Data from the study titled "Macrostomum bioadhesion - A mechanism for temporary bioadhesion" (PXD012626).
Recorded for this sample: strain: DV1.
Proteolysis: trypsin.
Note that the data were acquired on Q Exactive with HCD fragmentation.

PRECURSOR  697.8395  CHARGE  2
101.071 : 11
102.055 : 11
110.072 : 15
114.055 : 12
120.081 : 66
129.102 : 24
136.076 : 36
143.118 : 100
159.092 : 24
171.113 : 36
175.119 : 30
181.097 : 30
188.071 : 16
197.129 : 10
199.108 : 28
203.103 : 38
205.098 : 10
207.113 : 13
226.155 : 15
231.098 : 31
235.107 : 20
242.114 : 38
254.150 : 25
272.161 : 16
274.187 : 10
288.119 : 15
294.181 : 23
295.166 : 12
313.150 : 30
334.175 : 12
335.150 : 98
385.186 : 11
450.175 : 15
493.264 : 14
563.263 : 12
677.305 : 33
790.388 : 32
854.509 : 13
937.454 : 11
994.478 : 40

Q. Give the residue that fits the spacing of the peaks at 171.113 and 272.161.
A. Gap: 101.048 | Match: threonine (T) | Residue mass: 101.048

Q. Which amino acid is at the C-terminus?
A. Arginine, R.

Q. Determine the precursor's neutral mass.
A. (m/z − 1.00728) × 2 = 1393.664 Da.

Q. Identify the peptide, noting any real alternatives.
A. GITEGFLNLDC(+57.02)R, almost certain, 99%

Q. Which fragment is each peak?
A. 102.055 (immonium E); 120.081 (immonium F); 143.118 (a2); 171.113 (b2); 175.119 (y1); 203.103 (int(TE-CO)); 205.098 (int(GF)); 231.098 (int(TE)); 254.150 (b3-H2O); 272.161 (b3); 288.119 (int(TEG)); 335.150 (y2); 450.175 (y3); 563.263 (y4); 677.305 (y5); 790.388 (y6); 937.454 (y7); 994.478 (y8)

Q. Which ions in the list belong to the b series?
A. b2 and b3.

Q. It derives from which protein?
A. PPM-type phosphatase domain-containing protein (BOX15_Mlig025604g1, A0A267H7N0), residues 102 to 113; number of other genes with the same peptide: 1.

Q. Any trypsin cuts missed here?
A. No site was missed.

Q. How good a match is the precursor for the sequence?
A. The expected m/z is 697.8403, making the error -1.1 ppm.